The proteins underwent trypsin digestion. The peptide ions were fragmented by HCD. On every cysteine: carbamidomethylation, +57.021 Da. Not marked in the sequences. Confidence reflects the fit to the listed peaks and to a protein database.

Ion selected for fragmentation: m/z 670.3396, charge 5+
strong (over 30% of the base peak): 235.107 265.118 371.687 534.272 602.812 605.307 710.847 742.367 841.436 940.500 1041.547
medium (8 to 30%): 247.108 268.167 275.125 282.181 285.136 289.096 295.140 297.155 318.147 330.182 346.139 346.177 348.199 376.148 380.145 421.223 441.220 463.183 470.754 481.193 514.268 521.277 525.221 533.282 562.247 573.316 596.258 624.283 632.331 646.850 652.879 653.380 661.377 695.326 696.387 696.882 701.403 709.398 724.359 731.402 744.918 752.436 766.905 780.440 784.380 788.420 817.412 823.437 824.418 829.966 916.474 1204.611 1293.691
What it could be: unassigned